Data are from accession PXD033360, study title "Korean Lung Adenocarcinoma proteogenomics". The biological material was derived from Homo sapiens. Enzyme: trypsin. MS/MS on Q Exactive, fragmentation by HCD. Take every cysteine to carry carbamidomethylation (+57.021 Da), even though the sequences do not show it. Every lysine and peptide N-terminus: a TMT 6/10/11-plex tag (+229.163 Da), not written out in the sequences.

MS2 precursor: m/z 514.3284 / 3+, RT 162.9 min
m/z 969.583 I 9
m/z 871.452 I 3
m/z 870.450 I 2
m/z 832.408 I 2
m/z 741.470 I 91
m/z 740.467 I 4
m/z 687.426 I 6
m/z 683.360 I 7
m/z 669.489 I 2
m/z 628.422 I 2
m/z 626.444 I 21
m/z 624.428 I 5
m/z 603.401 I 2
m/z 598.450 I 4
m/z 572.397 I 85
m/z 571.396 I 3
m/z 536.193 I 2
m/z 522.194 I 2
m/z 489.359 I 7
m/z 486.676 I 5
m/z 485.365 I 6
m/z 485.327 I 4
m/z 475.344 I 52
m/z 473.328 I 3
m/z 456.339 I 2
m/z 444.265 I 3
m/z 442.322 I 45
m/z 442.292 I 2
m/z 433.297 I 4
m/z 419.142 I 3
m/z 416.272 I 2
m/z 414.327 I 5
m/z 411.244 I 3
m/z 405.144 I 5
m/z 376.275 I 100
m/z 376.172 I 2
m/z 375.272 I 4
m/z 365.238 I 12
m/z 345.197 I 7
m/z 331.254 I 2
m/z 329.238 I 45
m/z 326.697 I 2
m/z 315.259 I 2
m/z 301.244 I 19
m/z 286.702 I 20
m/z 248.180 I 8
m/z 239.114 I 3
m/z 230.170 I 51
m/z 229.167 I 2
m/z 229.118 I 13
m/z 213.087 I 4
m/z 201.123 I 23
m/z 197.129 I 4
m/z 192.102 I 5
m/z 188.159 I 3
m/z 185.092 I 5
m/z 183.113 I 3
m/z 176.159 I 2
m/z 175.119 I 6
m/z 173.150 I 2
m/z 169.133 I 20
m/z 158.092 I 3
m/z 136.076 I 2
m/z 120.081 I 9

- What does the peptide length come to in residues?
  It has 10 residues.

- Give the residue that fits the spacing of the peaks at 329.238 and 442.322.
  They sit 113.084 apart, and that matches leucine or isoleucine (L/I) (residue mass 113.084).

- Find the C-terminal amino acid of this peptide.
  K (lysine).

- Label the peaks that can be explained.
  y1 +K (376.275), y2 +V (475.344), y3 +P (572.397), y3++ (286.702), y4 +D (687.426), b1 +V (329.238), b2 +I (442.322), b4 +AI (626.444), b5 +D (741.470), b7 +ID (969.583), a1 (301.244), a2 (414.327), a3 (485.365), a4 (598.450), internal PV-CO (169.133), internal DP-CO (185.092), internal PV (197.129), internal ID-CO (201.123), internal DP (213.087), internal ID (229.118), cleaved tag (230.170)

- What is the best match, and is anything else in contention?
  VIAIDIDPVK
How sure: near certain, 99%

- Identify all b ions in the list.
  b1, b2, b4, b5 and b7.

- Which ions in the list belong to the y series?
  y1, y2, y3 and y4.

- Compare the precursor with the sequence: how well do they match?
  Computed m/z 514.3287, giving -0.5 ppm error.